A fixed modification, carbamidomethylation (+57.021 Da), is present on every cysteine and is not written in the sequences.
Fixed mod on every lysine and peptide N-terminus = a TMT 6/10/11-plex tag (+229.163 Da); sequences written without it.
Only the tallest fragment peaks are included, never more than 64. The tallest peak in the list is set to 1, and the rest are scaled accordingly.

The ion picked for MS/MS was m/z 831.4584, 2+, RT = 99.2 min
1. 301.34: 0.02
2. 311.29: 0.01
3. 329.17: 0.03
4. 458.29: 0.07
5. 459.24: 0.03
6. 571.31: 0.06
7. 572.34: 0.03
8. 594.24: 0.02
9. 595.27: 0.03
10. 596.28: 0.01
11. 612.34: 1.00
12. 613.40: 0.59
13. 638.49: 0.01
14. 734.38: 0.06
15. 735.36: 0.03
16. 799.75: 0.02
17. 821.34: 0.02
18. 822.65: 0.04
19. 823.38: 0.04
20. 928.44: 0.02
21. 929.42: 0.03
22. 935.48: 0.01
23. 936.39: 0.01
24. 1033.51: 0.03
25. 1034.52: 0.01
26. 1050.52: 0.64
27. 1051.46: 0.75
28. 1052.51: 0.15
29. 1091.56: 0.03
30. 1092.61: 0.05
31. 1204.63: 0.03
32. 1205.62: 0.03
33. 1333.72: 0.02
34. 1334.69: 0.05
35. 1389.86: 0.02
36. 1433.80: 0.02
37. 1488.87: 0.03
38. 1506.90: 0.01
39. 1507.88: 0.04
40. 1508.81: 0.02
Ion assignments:
* 612.34 = y6
* 1091.56 = y10
* 1204.63 = y11 +L
* 329.17 = b1 +V
* 458.29 = b2 +E
* 571.31 = b3 +L
* 734.38 = b4 +Y
* 935.48 = b6 +SN
* 1050.52 = b7 +D
* 595.27 = y6-NH3
* 823.38 = y8-H2O
* 1033.51 = b7-NH3
* 822.65 = p-H2O++
* 572.34 = b3 isotope
* 596.28 = y6-NH3 isotope
* 735.36 = b4 isotope
* 1034.52 = b7-NH3 isotope
Proposed peptide: VELYSNDPAGIVR, probability 0.99
Molecular formula: C71[13C]4H121N18[15N]O23
Calculated mass: 1660.8987 Da
Error: +2.1 ppm
Bond coverage: 6 of 12
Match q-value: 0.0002
Residues the ladder does not order: S5-N6, P8-R13

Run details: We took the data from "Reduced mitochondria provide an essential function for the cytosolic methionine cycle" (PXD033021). Sample from Paratrimastix pyriformis. Sample details: material: cells; tmt channels: differential centrifugation subcellular fractions (LOPIT). Enzyme: trypsin. Spectra were recorded on Orbitrap Fusion using CID fragmentation. The fragment scans are low resolution (about ±0.5 m/z).